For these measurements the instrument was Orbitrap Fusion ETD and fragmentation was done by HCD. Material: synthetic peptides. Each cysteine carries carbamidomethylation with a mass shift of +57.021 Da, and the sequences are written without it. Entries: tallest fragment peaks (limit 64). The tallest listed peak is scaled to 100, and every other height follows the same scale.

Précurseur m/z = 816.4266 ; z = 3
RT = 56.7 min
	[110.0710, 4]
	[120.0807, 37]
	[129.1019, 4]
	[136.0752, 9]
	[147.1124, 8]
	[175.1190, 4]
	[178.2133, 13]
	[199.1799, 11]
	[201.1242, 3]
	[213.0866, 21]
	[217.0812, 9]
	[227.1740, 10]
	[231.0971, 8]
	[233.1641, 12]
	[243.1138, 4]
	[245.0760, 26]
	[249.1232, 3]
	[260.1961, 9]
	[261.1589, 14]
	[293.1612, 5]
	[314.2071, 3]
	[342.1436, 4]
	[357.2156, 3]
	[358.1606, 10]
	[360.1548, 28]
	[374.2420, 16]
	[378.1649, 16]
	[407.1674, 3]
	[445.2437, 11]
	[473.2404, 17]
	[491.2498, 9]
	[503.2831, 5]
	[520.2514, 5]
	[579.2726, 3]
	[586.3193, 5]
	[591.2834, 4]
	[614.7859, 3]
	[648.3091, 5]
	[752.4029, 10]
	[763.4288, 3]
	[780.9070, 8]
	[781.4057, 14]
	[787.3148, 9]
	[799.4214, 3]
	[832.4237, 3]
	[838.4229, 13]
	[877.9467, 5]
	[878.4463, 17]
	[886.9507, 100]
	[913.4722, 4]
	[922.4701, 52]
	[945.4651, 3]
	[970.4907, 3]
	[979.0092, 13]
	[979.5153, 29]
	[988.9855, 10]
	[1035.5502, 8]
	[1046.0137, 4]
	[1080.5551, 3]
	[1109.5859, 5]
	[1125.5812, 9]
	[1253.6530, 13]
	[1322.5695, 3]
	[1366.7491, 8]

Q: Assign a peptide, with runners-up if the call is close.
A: ETFLLAPDGHLQFSQFLENLK, 99%

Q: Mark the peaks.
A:
* 110.0710 = immonium H
* 120.0807 = immonium F
* 129.1019 = y1-H2O
* 147.1124 = y1
* 199.1799 = LL-CO internal
* 213.0866 = b2-H2O
* 227.1740 = LL internal
* 231.0971 = b2
* 233.1641 = FL-CO internal
* 249.1232 = TF internal
* 260.1961 = y2
* 261.1589 = FL internal
* 357.2156 = y3-NH3
* 360.1548 = b3-H2O
* 374.2420 = y3
* 378.1649 = b3
* 407.1674 = PDGH internal
* 473.2404 = b4-H2O
* 491.2498 = b4
* 503.2831 = y4
* 520.2514 = PDGHL internal
* 586.3193 = b5-H2O
* 648.3091 = PDGHLQ internal
* 752.4029 = y12++
* 763.4288 = y6
* 780.9070 = y13++
* 781.4057 = y13++ iso1
* 838.4229 = y14++
* 877.9467 = y15-H2O++
* 878.4463 = y15-NH3++
* 886.9507 = y15++
* 913.4722 = y16-H2O++
* 922.4701 = y16++
* 970.4907 = y17-NH3++
* 979.0092 = y17++
* 979.5153 = y17++ iso1
* 1035.5502 = y18++
* 1125.5812 = y9
* 1253.6530 = y10
* 1366.7491 = y11